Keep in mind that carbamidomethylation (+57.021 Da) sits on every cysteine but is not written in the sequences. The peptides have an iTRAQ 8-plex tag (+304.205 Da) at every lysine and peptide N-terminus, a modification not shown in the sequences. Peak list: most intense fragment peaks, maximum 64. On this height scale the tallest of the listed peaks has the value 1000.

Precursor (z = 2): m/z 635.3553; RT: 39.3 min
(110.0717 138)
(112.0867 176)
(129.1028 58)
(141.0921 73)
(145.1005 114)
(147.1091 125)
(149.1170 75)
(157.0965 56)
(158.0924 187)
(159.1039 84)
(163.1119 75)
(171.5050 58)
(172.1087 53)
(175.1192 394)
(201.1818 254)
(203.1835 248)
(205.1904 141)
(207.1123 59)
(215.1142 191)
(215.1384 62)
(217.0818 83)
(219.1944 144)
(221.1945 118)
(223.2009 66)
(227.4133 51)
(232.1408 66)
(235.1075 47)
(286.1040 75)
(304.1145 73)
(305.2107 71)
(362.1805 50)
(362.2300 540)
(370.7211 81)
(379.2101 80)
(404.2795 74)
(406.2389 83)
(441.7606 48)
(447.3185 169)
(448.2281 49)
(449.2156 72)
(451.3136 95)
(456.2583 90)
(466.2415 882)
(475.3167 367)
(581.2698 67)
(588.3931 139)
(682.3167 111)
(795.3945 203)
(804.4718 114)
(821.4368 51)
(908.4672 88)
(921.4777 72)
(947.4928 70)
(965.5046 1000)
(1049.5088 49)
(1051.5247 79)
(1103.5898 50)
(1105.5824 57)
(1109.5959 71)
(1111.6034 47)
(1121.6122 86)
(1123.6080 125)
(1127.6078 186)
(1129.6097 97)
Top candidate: GIITDSFGR
Assignment confidence: moderate, 80%
Other candidates: GILTDSFGR - very low, 20%
The sequence fits with Ile and with Leu.
Fragment assignments, assuming the first: 112.0867 (R-NH3 immonium) | 158.0924 (y1-NH3) | 175.1192 (y1) | 207.1123 (int SF-CO) | 215.1142 (y2-NH3) | 215.1384 (int IT) | 217.0818 (int TD) | 232.1408 (y2) | 235.1075 (int SF) | 286.1040 (int TDS-H2O) | 304.1145 (int TDS) | 305.2107 (cleaved tag) | 362.1805 (y3-NH3) | 362.2300 (b1) | 379.2101 (y3) | 447.3185 (a2) | 448.2281 (y4-H2O) | 449.2156 (y4-NH3) | 466.2415 (y4) | 475.3167 (b2) | 581.2698 (y5) | 588.3931 (b3) | 682.3167 (y6) | 795.3945 (y7) | 804.4718 (b5) | 908.4672 (y8)

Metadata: The sample was prepared from Capra hircus. Recorded for this sample: strain: Anhui white goat; material: ovary; itraq mix: prepubertal and pubertal ovaries. Proteins were digested with trypsin. Which instrument? Q Exactive HF.